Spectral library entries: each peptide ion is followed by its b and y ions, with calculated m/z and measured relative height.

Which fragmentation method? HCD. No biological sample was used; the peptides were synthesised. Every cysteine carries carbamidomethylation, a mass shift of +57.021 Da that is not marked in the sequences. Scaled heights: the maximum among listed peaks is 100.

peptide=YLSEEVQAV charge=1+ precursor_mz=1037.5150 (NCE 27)
<pre>
Masse 118.086, Int. 5 = y(1)
Masse 277.155, Int. 15 = b(2)
Masse 317.182, Int. 34 = y(3)
Masse 364.187, Int. 11 = b(3)
Masse 416.250, Int. 19 = y(4)
Masse 493.229, Int. 23 = b(4)
Masse 545.293, Int. 6 = y(5)
Masse 622.272, Int. 100 = b(5)
Masse 721.340, Int. 100 = b(6)
Masse 761.368, Int. 7 = y(7)
Masse 849.399, Int. 68 = b(7)
Masse 920.436, Int. 96 = b(8)
</pre>

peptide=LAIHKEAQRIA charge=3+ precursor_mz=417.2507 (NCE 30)
<pre>
Masse 185.128, Int. 14 = b(2)
Masse 359.240, Int. 3 = y(3)
Masse 408.240, Int. 13 = y(7)++
Masse 476.770, Int. 100 = y(8)++
Masse 487.299, Int. 7 = y(4)
Masse 524.307, Int. 4 = b(9)++
Masse 533.312, Int. 47 = y(9)++
Masse 558.336, Int. 14 = y(5)
Masse 687.378, Int. 31 = y(6)
Masse 815.473, Int. 44 = y(7)
Masse 952.532, Int. 2 = y(8)
</pre>

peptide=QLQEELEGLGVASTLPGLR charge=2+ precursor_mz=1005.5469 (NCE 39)
<pre>
Masse 175.119, Int. 51 = y(1)
Masse 242.150, Int. 40 = b(2)
Masse 345.224, Int. 5 = y(3)
Masse 370.208, Int. 15 = b(3)
Masse 442.277, Int. 100 = y(4)
Masse 499.251, Int. 4 = b(4)
Masse 555.361, Int. 18 = y(5)
Masse 628.294, Int. 5 = b(5)
Masse 656.409, Int. 15 = y(6)
Masse 743.441, Int. 24 = y(7)
Masse 814.478, Int. 49 = y(8)
Masse 913.547, Int. 22 = y(9)
Masse 970.568, Int. 99 = y(10)
Masse 1083.652, Int. 20 = y(11)
Masse 1140.674, Int. 86 = y(12)
Masse 1269.716, Int. 58 = y(13)
Masse 1382.800, Int. 33 = y(14)
Masse 1511.843, Int. 18 = y(15)
Masse 1640.885, Int. 16 = y(16)
Masse 1768.944, Int. 5 = y(17)
</pre>